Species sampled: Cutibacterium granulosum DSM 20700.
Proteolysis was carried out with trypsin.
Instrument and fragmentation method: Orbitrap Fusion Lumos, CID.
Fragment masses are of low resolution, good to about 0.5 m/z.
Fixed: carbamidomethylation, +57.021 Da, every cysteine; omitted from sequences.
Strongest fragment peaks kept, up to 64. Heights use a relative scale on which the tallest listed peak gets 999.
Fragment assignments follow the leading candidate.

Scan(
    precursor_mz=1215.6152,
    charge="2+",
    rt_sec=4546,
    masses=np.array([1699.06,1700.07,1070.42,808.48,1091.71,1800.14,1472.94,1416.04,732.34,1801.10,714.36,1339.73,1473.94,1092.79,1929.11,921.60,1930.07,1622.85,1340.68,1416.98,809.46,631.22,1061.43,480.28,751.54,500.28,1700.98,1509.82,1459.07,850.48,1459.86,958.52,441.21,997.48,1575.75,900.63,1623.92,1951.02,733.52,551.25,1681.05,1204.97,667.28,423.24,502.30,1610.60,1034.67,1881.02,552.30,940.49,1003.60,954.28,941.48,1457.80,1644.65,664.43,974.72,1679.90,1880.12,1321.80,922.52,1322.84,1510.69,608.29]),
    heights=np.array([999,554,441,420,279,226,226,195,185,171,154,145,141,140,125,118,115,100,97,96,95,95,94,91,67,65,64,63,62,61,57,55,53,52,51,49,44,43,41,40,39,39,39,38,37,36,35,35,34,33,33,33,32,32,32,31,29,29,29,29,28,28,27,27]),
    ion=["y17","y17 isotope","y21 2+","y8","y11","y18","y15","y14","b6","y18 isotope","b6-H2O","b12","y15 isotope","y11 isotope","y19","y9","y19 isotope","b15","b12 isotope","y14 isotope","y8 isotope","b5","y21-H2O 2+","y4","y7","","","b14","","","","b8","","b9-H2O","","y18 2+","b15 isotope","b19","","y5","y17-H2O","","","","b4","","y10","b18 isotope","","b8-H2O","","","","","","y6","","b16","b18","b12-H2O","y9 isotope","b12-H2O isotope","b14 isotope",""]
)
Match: MCPIETPEGPNIGLIGSLASFAR
Est. probability: 0.99
Monoisotopic mass: 2429.2083 Da | Mass error: +3.1 ppm | Explained intensity: 88% | Protein's organism: Cutibacterium granulosum | Observed mass: 2429.216 Da | Order taken from the database: M1-C2, P3-I4, P7-E8, P10-I12, S20-R23